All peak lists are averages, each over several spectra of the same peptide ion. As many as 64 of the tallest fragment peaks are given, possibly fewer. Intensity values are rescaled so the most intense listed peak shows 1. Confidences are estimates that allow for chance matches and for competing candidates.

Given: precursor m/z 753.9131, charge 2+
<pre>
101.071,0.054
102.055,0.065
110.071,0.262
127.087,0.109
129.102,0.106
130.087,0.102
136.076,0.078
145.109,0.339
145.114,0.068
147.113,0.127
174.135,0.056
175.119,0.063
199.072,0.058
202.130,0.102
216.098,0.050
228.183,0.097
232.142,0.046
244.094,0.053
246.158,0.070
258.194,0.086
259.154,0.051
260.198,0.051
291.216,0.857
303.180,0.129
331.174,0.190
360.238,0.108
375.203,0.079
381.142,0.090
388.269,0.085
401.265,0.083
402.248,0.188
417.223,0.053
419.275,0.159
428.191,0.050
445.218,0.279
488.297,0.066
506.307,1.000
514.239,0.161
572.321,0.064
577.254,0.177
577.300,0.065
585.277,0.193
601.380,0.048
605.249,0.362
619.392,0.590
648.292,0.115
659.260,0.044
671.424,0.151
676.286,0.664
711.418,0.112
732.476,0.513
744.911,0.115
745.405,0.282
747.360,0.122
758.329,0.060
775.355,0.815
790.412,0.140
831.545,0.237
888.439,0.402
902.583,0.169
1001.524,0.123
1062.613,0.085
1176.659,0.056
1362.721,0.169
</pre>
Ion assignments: 291.216 = y1 +K(itraq4), 419.275 = y2 +Q, 506.307 = y3 +S, 619.392 = y4 +I, 732.476 = y5 +I, 831.545 = y6 +V, 902.583 = y7 +A, 1062.613 = y8 +C(cam), 1176.659 = y9 +N, 202.130 = b1 +(itraq4)-G, 331.174 = b2 +E, 445.218 = b3 +N, 605.249 = b4 +C(cam), 676.286 = b5 +A, 775.355 = b6 +V, 888.439 = b7 +I, 1001.524 = b8 +I, 401.265 = y2-H2O, 402.248 = y2-NH3, 488.297 = y3-H2O, 601.380 = y4-H2O, 428.191 = b3-NH3, 659.260 = b5-NH3, 758.329 = b6-NH3, 174.135 = a1, 303.180 = a2, 417.223 = a3, 577.254 = a4, 648.292 = a5, 747.360 = a6, 744.911 = p-H2O²⁺, 745.405 = p-NH3²⁺, 216.098 = SQ internal, 244.094 = EN internal, 101.071 = Q immonium, 102.055 = E immonium, 145.109 = tag ion
Best match: (itraq4)-GENC(cam)AVIISQK(itraq4)
Reliability: near certain
Molecular formula: C58[13C]6H111N17[15N]2O20S
Matched intensity: 76%
Bond coverage: 10 of 10
Residues the ladder does not order: none

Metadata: The sample analysed here came from Plasmodium falciparum. Fragmentation by HCD.